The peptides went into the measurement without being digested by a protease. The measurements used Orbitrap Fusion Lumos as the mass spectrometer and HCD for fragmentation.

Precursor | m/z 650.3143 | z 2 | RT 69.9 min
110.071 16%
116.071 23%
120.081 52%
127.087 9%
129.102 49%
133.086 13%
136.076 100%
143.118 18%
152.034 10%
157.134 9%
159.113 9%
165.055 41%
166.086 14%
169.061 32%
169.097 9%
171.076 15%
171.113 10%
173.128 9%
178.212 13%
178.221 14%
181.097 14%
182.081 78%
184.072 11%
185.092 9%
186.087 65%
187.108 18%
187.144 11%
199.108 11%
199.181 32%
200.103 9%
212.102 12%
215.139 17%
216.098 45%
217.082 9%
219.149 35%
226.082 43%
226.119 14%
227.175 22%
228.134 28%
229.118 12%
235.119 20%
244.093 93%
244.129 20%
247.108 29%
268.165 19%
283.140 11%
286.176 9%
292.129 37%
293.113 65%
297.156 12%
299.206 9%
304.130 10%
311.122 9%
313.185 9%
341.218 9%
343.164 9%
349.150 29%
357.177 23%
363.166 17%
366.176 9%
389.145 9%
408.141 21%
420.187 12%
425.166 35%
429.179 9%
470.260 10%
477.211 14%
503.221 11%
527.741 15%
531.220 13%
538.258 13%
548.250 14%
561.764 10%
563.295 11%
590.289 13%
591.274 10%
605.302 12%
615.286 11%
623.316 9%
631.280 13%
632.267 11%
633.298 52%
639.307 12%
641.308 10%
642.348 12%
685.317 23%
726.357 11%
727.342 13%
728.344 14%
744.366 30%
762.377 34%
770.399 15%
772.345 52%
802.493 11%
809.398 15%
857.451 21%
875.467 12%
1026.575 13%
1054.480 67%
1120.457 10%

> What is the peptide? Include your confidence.
GQYQATLINEY, probability 0.99

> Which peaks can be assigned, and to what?
Y immonium	136.076
b(2)-NH3	169.061
y(1)	182.081
b(2)	186.087
int ATL-H2O	268.165
int ATL	286.176
y(2)-H2O	293.113
y(2)	311.122
int LIN	341.218
b(3)	349.150
int INE	357.177
int YQA	363.166
y(3)-NH3	408.141
int QYQ	420.187
y(3)	425.166
int LINE	470.260
b(4)	477.211
b(5)-NH3	531.220
y(4)	538.258
b(5)	548.250
b(6)-H2O	631.280
b(6)-NH3	632.267
prec-H2O^2	641.308
b(7)-H2O	744.366
b(7)	762.377
b(8)-H2O	857.451
b(8)	875.467

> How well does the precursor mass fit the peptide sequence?
Taking 650.3144 as the calculated m/z, the error equals -0.2 ppm.

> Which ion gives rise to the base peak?
m/z 136.076 is Y immonium: the immonium ion of tyrosine.

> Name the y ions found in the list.
y1, y2, y3 and y4.